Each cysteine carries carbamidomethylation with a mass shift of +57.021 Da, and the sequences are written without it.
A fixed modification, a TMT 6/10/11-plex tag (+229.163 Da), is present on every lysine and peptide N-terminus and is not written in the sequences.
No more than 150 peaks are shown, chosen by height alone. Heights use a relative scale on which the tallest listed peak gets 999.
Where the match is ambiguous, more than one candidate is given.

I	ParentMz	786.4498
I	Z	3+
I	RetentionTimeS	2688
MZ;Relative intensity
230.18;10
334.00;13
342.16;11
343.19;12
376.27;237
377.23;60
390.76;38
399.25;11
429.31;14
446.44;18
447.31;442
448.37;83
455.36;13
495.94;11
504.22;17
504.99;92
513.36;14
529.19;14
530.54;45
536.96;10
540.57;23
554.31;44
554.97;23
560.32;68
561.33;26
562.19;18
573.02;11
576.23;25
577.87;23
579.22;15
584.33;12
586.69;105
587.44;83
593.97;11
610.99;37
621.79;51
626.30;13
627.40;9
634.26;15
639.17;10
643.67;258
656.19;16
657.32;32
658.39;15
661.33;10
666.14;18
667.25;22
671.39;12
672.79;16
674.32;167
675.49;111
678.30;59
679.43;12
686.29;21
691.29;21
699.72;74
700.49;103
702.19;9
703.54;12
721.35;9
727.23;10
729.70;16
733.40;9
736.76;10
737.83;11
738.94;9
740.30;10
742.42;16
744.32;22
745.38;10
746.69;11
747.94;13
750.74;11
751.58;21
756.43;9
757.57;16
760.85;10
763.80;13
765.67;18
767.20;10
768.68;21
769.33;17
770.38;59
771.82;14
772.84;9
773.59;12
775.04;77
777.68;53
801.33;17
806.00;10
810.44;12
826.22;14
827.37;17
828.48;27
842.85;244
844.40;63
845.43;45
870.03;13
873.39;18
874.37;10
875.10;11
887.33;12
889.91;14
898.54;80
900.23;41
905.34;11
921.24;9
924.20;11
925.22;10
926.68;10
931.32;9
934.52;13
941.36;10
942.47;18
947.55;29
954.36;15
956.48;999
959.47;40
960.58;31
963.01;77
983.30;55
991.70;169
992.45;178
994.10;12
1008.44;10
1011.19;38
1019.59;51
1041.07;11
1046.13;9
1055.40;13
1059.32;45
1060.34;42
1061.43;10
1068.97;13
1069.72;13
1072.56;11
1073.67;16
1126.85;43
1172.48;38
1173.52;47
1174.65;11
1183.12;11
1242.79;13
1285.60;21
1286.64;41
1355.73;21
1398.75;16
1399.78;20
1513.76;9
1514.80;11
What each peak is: 376.27 (y(1)+) | 377.23 (y(1)+ isotope) | 447.31 (y(2)+) | 448.37 (y(2)+ isotope) | 560.32 (y(3)+) | 561.33 (y(3)+ isotope) | 577.87 (b(9)-H2O++) | 586.69 (b(9)++) | 643.67 (b(10)++) | 657.32 (y(4)-NH3+) | 658.39 (y(4)-NH3+ isotope) | 674.32 (y(4)+) | 744.32 (b(5)+) | 745.38 (b(5)+ isotope) | 770.38 (y(5)-NH3+) | 842.85 (y(14)++ or b(14)++) | 844.40 (y(6)+) | 956.48 (b(16)++) | 959.47 (y(7)+) | 960.58 (y(7)+ isotope) | 991.70 (b(17)++) | 1059.32 (b(8)+) | 1172.48 (b(9)+) | 1285.60 (b(10)+)
Best hit: INESAEGEIIIDGINIAK
Probability: 99%
Alternative assignments: n/a
Mods: only the fixed ones | Matched intensity: 52% | Backbone bonds with an ion: 10 of 17 | From protein: Multidrug resistance-associated protein 1 (ABCC1, P33527) | Order taken from the database: I1-A5, E6-E8, G13-I14

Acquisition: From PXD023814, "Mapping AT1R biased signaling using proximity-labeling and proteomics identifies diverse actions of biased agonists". Organism: Homo sapiens. Experimental condition: material: cells (streptavidin-enriched proximity-labeled proteins); genotype: doxycycline-inducible AT1R-APEX overexpression; extract: biotin-streptavidin enrichment; method: TMT multiplexed labeling, Orbitrap. Enzyme: trypsin. Acquired with CID fragmentation. Fragment masses are of low resolution, good to about 0.5 m/z.